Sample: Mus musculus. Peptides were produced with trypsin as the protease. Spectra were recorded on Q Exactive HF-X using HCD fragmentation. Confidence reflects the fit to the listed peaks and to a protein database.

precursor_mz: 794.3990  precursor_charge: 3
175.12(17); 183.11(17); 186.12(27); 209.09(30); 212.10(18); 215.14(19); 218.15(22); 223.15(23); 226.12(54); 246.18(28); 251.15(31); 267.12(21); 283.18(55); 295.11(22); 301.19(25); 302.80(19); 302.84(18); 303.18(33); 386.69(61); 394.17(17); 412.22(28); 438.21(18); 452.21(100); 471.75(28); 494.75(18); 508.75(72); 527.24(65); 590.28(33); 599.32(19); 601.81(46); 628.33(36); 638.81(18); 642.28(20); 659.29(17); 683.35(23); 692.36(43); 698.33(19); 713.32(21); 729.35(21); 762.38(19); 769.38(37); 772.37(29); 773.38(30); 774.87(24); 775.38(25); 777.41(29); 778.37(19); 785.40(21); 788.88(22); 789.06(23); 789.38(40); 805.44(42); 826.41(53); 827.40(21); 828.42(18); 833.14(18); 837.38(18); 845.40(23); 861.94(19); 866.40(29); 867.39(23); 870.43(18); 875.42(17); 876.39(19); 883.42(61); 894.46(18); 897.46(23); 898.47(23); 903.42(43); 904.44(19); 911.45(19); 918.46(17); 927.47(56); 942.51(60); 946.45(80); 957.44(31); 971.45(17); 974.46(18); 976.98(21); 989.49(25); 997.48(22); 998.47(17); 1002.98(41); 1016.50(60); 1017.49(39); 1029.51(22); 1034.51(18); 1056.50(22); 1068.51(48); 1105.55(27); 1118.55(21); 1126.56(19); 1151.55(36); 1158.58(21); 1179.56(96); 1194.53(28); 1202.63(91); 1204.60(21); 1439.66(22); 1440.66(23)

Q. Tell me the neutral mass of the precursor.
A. By the relation M = (m/z − 1.00728) × 3, M is 2380.175 Da.

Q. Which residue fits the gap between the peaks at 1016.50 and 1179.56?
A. Here the gap is 163.06, a match for tyrosine (Y) with its residue mass of 163.06.

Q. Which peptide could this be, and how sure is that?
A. {"YSRDHLMLYPYHLSDIMVK": 0.99}

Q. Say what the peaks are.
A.
| m/z | ion |
|---|---|
| 452.21 | b(7) 2+ |
| 1179.56 | b(9) |
| 1202.63 | y(10) |
| 946.45 | b(15) 2+ |
| 508.75 | b(8) 2+ |
| 386.69 | b(6) 2+ |
| 1016.50 | b(8) |
| 942.51 | y(8) |
| 1068.51 | b(17) 2+ |
| 601.81 | y(10) 2+ |
| 903.42 | b(7) |
| 692.36 | y(6) |
| 805.44 | y(7) |
| 1002.98 | b(16) 2+ |
| 789.38 | b(12) 2+ iso1 |
| 590.28 | b(9) 2+ |
| 772.37 | b(6) |
| 471.75 | y(8) 2+ |
| 246.18 | y(2) |
| 1105.55 | y(9) |
| 1440.66 | b(11) iso1 |
| 683.35 | y(11) 2+ |
| 845.40 | b(13) 2+ |
| 788.88 | b(12) 2+ |
| 1439.66 | b(11) |
| 713.32 | int. PYHLSD |
| 861.94 | y(14) 2+ |
| 638.81 | b(10) 2+ |
| 875.42 | a(7) |
| 998.47 | b(8)-H2O |
| 659.29 | b(5) |